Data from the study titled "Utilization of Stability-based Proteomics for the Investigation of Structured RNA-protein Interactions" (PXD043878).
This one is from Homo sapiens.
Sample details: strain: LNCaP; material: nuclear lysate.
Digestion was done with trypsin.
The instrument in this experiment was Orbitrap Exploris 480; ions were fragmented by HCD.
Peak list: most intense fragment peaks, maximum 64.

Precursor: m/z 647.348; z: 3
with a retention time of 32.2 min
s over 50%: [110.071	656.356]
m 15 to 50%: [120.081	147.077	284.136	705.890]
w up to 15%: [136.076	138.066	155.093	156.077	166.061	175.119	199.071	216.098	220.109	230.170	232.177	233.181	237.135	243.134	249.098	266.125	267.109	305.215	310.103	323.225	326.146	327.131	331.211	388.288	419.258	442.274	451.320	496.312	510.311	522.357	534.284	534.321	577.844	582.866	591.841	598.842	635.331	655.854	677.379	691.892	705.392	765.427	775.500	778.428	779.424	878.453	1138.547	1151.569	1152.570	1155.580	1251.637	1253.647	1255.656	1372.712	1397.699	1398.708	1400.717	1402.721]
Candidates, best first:
#1 (tmtpro)-NDTK(tmtpro)EDVFVHQ, 0.99
Mods: a TMTpro tag on the N-terminus and a TMTpro tag on K4 | Calculated mass: 1939.0296 Da | Matched intensity: 63% | Bond coverage: 10 of 10 | Measured neutral mass: 1939.022 Da
Fragment ions: 147.077 y1 | 284.136 y2 | 419.258 b1 | 534.284 b2 | 635.331 b3 | 534.321 b4²⁺ | 598.842 b5²⁺ | 656.356 b6²⁺ | 705.890 b7²⁺ | 779.424 b8²⁺ | 266.125 y2-H2O | 267.109 y2-NH3 | 237.135 int(VH) | 677.379 int(K(tmtpro)ED) | 778.428 int(DTK(tmtpro)E) | 110.071 imm H | 120.081 imm F | 305.215 cleaved tag